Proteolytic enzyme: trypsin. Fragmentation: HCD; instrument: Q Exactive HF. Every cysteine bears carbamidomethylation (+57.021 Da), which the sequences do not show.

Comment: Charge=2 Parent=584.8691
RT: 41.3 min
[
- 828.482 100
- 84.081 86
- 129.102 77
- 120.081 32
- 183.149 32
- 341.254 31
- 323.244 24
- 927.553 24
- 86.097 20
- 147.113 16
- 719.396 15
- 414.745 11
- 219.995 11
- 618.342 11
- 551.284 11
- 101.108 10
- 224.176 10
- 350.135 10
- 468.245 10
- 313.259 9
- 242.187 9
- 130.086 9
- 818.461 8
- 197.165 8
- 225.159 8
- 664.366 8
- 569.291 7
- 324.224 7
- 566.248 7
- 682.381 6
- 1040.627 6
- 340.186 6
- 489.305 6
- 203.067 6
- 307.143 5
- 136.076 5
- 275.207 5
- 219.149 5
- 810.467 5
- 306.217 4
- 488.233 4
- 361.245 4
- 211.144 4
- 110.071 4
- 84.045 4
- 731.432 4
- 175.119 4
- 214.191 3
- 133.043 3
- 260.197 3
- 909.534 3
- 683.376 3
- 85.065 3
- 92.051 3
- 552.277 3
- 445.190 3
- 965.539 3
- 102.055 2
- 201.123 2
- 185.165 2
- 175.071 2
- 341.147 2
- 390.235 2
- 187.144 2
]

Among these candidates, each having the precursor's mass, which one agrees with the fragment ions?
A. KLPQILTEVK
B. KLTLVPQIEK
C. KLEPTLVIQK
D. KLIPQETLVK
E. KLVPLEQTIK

It's E: KLVPLEQTIK. The counts of b and y ions that match are 4 for A, 4 for B, 4 for C, 5 for D and 13 for E.

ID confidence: firm
What each peak is:
Imm-E-H2O: 84.05
Imm-K-NH3: 84.08
Imm-L/I: 86.10
a(1): 101.11
Imm-E: 102.06
y(1)-H2O: 129.10
y(1)-NH3: 130.09
y(1): 147.11
int(PL-CO): 183.15
int(PL): 211.14
a(2): 214.19
b(2)-H2O: 224.18
b(2)-NH3: 225.16
b(2): 242.19
y(2): 260.20
a(3): 313.26
b(3)-H2O: 323.24
b(3)-NH3: 324.22
int(PLE): 340.19
b(3): 341.25
y(3): 361.25
y(7)++: 414.75
int(PLEQ): 468.25
y(4): 489.31
int(PLEQT): 569.29
y(5): 618.34
int(PLEQTI): 682.38
y(6): 731.43
y(7)-H2O: 810.47
y(7): 828.48
b(8): 909.53
y(8): 927.55
y(9): 1040.63